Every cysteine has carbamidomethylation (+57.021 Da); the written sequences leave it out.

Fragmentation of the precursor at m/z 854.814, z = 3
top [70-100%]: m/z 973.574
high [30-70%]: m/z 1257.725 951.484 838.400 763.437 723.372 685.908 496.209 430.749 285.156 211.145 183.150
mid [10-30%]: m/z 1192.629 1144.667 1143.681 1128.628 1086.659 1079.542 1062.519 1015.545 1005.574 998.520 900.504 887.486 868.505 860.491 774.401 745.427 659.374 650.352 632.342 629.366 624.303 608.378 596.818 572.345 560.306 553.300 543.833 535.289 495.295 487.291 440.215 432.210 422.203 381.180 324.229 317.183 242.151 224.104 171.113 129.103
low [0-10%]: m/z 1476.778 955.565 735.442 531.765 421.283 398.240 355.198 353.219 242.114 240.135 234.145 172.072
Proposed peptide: PLSGPTPLPIIGNILQLDVKDM(+15.99)SK (75%); or none of these (25%)
Measured neutral mass: 2561.420 Da
Identified fragments:
234.145,y2+
381.180,y3+
496.209,y4+
624.303,y5+
723.372,y6+
838.400,y7+
951.484,y8+
1079.542,y9+
1192.629,y10+
596.818,y10++
1476.778,y13+
900.504,y16++
1005.574,y18++
211.145,b2+
355.198,b4+
553.300,b6+
650.352,b7+
763.437,b8+
860.491,b9+
973.574,b10+
1086.659,b11+
1143.681,b12+
1257.725,b13+
129.103,y1-H2O+
317.183,y3-CH4SO+
432.210,y4-CH4SO+
560.306,y5-CH4SO+
659.374,y6-CH4SO+
774.401,y7-CH4SO+
887.486,y8-CH4SO+
1015.545,y9-CH4SO+
1062.519,y9-NH3+
531.765,y9-NH3++
1128.628,y10-CH4SO+
868.505,y16-CH4SO++
535.289,b6-H2O+
632.342,b7-H2O+
745.427,b8-H2O+
955.565,b10-H2O+
183.150,a2+
735.442,a8+
171.113,internal IG
172.072,internal GN
224.104,internal SGP-H2O
242.114,internal SGP
242.151,internal LQ
285.156,internal IGN
324.229,internal LPI
398.240,internal IIGN
421.283,internal PLPI
495.295,internal PIIGN
608.378,internal PIIGNI

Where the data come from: Sampled organism(s): Homo sapiens. Proteins were cut into peptides with trypsin. The experiment used HCD for fragmentation.